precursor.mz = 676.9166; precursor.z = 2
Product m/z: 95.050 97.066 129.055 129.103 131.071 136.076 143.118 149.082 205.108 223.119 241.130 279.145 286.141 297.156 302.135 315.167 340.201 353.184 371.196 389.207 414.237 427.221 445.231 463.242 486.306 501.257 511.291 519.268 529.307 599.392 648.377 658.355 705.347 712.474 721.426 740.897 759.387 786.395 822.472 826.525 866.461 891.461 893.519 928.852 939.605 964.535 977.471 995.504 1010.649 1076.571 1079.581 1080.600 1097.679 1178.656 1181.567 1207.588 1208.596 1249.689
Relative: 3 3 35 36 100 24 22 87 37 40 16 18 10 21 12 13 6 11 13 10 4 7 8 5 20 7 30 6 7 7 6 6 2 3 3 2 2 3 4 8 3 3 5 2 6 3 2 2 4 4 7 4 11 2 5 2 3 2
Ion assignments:
y4: 486.31
y5: 599.39
y6: 712.47
y7: 826.53
y8: 939.61
y9: 1010.65
y10: 1097.68
b5: 414.24
y1-H2O: 129.10
Best hit: AAISALNILPNKK (90%)
Formula: C61H109N17O17; Calculated monoisotopic mass: 1351.8187 Da; Matched intensity: 14%; Cleavages seen: 7 of 12; Species: Plasmodium falciparum; Precursor neutral mass: 1351.819 Da; Order not shown by the fragments: A1-I3, P10-K13

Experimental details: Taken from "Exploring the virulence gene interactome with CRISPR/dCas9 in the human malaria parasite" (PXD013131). In terms of species, the sample is from Plasmodium falciparum 3D7. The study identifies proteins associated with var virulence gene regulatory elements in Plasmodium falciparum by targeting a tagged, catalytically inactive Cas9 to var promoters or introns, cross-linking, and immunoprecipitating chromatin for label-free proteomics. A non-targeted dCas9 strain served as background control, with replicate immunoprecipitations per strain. Recorded for this sample: strain: 3D7. Cleavage enzyme: trypsin. Peptides were fragmented with HCD and the spectra were recorded on Q Exactive HF-X.